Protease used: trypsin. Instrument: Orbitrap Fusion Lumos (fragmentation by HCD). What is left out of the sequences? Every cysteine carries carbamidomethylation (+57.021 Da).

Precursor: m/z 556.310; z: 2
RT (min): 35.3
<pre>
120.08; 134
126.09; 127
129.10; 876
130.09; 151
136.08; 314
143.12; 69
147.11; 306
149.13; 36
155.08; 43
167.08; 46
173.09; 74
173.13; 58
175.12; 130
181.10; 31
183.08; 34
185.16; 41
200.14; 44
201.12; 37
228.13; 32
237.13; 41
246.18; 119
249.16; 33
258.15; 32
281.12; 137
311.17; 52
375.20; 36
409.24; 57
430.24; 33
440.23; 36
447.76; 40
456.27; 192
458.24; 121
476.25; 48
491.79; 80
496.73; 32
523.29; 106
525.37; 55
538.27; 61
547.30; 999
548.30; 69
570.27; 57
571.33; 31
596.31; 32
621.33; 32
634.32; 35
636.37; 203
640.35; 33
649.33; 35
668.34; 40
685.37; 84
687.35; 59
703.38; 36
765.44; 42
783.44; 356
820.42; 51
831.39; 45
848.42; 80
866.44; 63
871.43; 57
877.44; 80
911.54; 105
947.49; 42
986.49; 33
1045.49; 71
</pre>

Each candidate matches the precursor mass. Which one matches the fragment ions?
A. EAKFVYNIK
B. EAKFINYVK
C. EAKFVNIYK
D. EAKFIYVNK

Candidate B. b and y ions that find a matching peak: 7 for A, 12 for B, 7 for C and 8 for D.

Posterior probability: 0.99
Peak identities: p-H2O++ (547.30); y1-H2O (129.10); y6 (783.44); immonium Y (136.08); y1 (147.11); y5 (636.37); y7++ (456.27); y1-NH3 (130.09); immonium F (120.08); b4-H2O (458.24); y2 (246.18); y4 (523.29); y7 (911.54); b6-H2O (685.37); b7-H2O (848.42); y8++ (491.79); a2 (173.09); b7 (866.44); internal FINY (538.27); y3 (409.24); b3-H2O (311.17); b4 (476.25); internal AK (200.14); b8-H2O (947.49); y7-NH3++ (447.76); b6 (703.38); internal FIN (375.20); b2-H2O (183.08); internal IN (228.13); b5-H2O (571.33)